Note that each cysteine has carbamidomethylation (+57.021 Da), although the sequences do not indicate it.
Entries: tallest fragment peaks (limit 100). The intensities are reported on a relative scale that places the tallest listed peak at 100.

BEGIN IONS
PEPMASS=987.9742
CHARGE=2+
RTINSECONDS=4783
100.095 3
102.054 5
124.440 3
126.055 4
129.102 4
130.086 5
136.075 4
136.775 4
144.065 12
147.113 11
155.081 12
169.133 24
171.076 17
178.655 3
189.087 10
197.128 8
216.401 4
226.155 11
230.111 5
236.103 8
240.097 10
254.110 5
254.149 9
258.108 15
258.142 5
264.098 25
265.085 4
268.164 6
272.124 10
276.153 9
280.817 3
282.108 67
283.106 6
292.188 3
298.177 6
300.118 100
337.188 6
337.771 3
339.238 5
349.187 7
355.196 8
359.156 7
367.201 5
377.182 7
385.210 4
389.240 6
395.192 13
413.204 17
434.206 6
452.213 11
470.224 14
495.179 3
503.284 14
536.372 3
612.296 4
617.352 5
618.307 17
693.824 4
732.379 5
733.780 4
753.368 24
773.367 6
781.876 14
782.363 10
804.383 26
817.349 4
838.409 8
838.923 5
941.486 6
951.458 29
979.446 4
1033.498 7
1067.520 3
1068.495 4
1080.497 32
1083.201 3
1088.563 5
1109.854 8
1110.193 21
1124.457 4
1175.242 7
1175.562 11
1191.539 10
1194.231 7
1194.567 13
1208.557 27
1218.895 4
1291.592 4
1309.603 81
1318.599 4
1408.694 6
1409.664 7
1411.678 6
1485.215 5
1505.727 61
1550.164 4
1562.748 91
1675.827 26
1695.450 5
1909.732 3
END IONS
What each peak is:
- 300.118: b2
- 1562.748: y13
- 1309.603: y10
- 282.108: b2-18
- 1505.727: y12
- 1080.497: y8
- 951.458: y7
- 1208.557: y9
- 1675.827: y14
- 804.383: y6
- 169.133: PV-28 internal
- 753.368: y12^2
- 618.307: y5
- 413.204: b3
- 258.108: QE internal
- 781.876: y13^2
- 470.224: b4
- 503.284: y4
- 395.192: b3-18
- 155.081: GP internal
- 144.065: a1
- 452.213: b4-18
- 147.113: y1
- 272.124: a2
- 240.097: QE-18 internal
- 1191.539: y9-17
- 254.149: GPV internal
- 276.153: y2
- 355.196: GPVT internal
- 838.409: y14^2
- 197.128: PV internal
- 359.156: TQE internal
- 389.240: y3
- 773.367: y13-17^2
- 298.177: PVT internal
- 268.164: LGP internal
- 258.142: y2-18
- 102.054: imm. E
- 230.111: TQ internal
- 130.086: y1-17
- 129.102: y1-18
- 385.210: a3
- 1291.592: y10-18
Proposed peptide: [Acetyl]-EQLGPVTQEFWDNLEK, 99%
Modified residues: acetylation on the N-terminus; Molecular formula: C89H131N21O30; Precursor error: -1.6 ppm; Cleavages seen: 13 of 15; Protein: Apolipoprotein A-I (APOA1, P02647); Protein positions: 86-101; Precursor neutral mass: 1973.934 Da

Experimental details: Taxon: Homo sapiens. Proteins were subjected to digestion with trypsin. Peptides were fragmented with HCD.